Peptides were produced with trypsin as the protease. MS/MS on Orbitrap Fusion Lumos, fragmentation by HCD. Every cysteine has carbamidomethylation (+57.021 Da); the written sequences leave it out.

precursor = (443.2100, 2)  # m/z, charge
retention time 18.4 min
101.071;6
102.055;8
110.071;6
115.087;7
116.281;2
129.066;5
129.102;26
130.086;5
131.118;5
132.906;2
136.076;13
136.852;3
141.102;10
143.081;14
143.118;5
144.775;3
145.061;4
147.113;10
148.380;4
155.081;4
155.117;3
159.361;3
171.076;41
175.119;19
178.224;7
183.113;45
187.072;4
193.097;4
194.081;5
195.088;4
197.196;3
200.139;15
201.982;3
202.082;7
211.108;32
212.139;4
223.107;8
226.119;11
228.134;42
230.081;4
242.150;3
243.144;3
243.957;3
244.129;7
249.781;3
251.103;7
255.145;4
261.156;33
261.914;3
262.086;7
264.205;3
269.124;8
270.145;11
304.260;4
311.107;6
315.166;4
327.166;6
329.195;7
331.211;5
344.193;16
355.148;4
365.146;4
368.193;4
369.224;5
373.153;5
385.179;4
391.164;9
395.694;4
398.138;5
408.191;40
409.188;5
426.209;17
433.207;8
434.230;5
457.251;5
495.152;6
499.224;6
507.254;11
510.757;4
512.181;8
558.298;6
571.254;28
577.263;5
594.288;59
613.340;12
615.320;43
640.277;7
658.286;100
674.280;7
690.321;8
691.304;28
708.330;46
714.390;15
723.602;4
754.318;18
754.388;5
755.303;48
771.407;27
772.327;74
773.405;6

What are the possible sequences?
LNSYM[+15.9949]NK [99%]

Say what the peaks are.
{"y1-H2O": 129.102, "y1-NH3": 130.086, "immonium Y": 136.076, "y1": 147.113, "a2": 200.139, "b2-NH3": 211.108, "b2": 228.134, "y2-H2O": 243.144, "y2-NH3": 244.129, "y2": 261.156, "b3": 315.166, "y3-CH4SO": 344.193, "int. NSY": 365.146, "y3-NH3": 391.164, "int. SYM[+15.9949]": 398.138, "y3": 408.191, "y4-CH4SO": 507.254, "int. NSYM[+15.9949]": 512.181, "y4": 571.254, "y5-CH4SO": 594.288, "y5-H2O": 640.277, "y5": 658.286, "y6-CH4SO": 708.330, "y6-H2O": 754.318, "y6-NH3": 755.303, "y6": 772.327}

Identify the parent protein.
Collagen alpha-3(VI) chain (COL6A3, P12111), residues 1082 to 1088.

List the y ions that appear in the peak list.
y1, y2, y3, y4, y5 and y6.